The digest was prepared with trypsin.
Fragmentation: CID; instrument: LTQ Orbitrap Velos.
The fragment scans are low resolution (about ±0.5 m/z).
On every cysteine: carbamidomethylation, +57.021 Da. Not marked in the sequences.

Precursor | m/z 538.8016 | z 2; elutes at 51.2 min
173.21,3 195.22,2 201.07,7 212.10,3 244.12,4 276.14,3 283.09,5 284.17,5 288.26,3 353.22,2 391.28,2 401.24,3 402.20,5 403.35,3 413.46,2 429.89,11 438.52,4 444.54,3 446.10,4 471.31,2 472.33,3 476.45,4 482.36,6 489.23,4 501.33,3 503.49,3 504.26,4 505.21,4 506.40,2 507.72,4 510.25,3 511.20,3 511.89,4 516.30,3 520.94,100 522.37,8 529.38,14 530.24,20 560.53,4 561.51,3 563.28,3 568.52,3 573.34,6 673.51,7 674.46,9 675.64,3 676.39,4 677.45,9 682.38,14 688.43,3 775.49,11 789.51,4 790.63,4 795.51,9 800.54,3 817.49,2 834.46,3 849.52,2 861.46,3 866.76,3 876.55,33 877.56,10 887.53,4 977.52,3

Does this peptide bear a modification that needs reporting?
No reportable modification.

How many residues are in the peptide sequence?
Number of residues: 10.

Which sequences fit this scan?
VTTSDTALLR (0.99)

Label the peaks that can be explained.
* 288.26 = y(2) +LR
* 472.33 = y(4) +AL
* 573.34 = y(5) +T
* 688.43 = y(6) +D
* 775.49 = y(7) +S
* 876.55 = y(8) +T
* 977.52 = y(9) +T
* 504.26 = b(5)
* 676.39 = b(7) +TA
* 789.51 = b(8) +L
* 429.89 = y(8)-H2O²⁺
* 284.17 = b(3)-H2O
* 173.21 = a(2)
* 877.56 = y(8) iso1

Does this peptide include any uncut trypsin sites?
Missed sites: 0.

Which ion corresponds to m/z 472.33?
m/z 472.33 is y(4): the last 4 residues (ALLR), charge 1+.

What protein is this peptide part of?
Outer membrane protein beta-barrel domain-containing protein (MXAN_4976, Q1D2J1), residues 37 to 46.